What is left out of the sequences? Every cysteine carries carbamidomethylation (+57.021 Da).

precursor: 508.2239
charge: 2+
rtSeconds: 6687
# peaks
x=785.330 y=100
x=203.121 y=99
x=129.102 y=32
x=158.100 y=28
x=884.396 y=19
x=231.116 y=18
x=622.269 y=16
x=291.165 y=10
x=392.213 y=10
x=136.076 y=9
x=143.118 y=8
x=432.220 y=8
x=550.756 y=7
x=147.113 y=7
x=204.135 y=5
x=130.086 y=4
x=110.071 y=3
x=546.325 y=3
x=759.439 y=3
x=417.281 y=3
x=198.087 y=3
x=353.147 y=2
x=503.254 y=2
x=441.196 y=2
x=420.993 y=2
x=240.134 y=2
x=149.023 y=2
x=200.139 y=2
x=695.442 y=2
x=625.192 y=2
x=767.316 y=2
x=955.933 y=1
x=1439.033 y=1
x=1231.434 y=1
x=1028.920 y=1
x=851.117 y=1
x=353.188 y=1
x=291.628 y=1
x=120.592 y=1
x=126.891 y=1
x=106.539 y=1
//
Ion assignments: 147.113 y1 | 204.135 y2 | 291.165 y3 | 392.213 y4 | 622.269 y6 | 785.330 y7 | 884.396 y8 | 231.116 b2 | 129.102 y1-H2O | 130.086 y1-NH3 | 767.316 y7-H2O | 203.121 a2 | 136.076 imm(Y)
Hits:
1) MVYDDTSGK, 99%
Mods: none | Chemical formula: C42H66N10O17S | Theoretical neutral mass: 1014.4328 Da | Error: +0.4 ppm | Share of listed intensity explained: 77% | Backbone bonds with an ion: 7 of 8 | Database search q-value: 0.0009 | Organism: Helicobacter pylori | Neutral mass: 1014.433 Da

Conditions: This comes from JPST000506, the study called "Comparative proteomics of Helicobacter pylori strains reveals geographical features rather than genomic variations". Experimental condition: organism: Helicobacter pylori. The proteins had been digested by trypsin.